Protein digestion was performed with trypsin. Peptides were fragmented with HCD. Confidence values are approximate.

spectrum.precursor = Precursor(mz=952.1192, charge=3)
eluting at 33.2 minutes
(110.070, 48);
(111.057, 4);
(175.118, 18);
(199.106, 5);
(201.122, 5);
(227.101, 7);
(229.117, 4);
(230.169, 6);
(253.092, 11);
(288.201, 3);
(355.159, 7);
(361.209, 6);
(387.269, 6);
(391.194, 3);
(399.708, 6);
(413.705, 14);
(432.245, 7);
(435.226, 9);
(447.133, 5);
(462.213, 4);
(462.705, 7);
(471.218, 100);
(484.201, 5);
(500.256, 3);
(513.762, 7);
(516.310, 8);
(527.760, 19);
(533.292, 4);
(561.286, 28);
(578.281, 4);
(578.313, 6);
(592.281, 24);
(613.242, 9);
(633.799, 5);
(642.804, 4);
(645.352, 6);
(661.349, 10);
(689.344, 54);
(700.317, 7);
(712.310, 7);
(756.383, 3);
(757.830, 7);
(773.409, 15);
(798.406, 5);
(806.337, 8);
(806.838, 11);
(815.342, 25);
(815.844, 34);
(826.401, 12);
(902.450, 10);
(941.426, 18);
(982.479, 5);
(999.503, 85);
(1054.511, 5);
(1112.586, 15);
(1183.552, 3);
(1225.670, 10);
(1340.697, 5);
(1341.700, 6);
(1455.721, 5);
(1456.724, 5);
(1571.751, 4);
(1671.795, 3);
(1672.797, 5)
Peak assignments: y1+ = 175.12 | y2+ = 288.20 | y3+ = 387.27 | y4+ = 516.31 | y5+ = 645.35 | y6+ = 773.41 | y7+ = 902.45 | y8+ = 999.50 | y8++ = 500.26 | y9+ = 1112.59 | y10+ = 1225.67 | y11+ = 1340.70 | y12+ = 1455.72 | y14+ = 1671.80 | b1+ = 361.21 | b2+ = 432.25 | b3+ = 561.29 | b4+ = 689.34 | b5+ = 826.40 | b5++ = 413.71 | b6+ = 941.43 | b6++ = 471.22 | b7+ = 1054.51 | b7++ = 527.76 | b8+ = 1183.55 | b8++ = 592.28 | b9++ = 642.80 | b10++ = 700.32 | b11++ = 757.83 | b12++ = 815.34 | y6-NH3+ = 756.38 | y8-NH3+ = 982.48 | b6-H2O++ = 462.21 | b6-NH3++ = 462.71 | b9-H2O++ = 633.80 | b12-H2O++ = 806.34 | a3+ = 533.29 | a4+ = 661.35 | a5+ = 798.41 | internal-PE-CO = 199.11 | internal-DL-CO = 201.12 | internal-PE = 227.10 | internal-DL = 229.12 | internal-HD = 253.09 | internal-PEQ = 355.16 | internal-TDDD = 447.13 | internal-PEQE = 484.20 | internal-PEQEE = 613.24 | internal-PEQEEV = 712.31 | H immonium = 110.07 | tag ion = 230.17 | b12-H2O++ iso1 = 806.84 | b12++ iso1 = 815.84 | y11+ iso1 = 1341.70 | y12+ iso1 = 1456.72 | y14+ iso1 = 1672.80
First choice: (+229.16)-MAEQHDLETDDDLLPEQEEVIR (near certain, 99%)
Modified residues: a TMT 6/10/11-plex tag on the N-terminus; Mass error: -6.4 ppm; Share of listed intensity explained: 95%; Bonds covered: 21 of 21; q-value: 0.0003; Neutral mass: 2853.336 Da